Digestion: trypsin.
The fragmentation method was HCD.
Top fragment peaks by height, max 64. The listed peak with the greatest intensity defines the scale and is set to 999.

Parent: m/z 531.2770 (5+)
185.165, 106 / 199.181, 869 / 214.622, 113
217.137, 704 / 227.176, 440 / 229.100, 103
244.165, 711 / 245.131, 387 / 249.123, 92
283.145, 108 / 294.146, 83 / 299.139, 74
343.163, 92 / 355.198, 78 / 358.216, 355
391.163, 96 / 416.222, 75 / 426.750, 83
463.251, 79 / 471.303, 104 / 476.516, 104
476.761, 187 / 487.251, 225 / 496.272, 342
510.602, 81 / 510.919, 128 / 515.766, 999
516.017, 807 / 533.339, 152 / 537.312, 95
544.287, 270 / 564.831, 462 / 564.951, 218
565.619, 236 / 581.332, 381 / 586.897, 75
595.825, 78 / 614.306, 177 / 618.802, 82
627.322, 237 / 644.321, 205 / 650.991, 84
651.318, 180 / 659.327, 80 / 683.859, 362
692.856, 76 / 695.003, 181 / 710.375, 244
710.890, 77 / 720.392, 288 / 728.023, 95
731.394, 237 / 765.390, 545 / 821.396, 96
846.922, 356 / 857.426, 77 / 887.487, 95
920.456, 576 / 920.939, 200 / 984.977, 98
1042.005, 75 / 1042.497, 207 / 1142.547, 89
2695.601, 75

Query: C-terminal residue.
Lysine, symbol K.

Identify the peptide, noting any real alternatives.
LIMLVNEFYYGRHEGVTEKEPK
Estimated confidence: confident

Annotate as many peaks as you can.
  199.181 a2
  227.176 b2
  244.165 y2
  343.163 internal VNE
  355.198 y3-H2O
  358.216 b3
  391.163 internal NEF
  471.303 b4
  564.951 y14³⁺
  683.859 y12²⁺
  695.003 y17³⁺
  728.023 y18³⁺
  731.394 y6
  765.390 y13²⁺
  846.922 y14²⁺
  887.487 y8
  920.456 y15²⁺
  984.977 y16²⁺
  1042.005 y17²⁺

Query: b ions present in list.
b2, b3 and b4.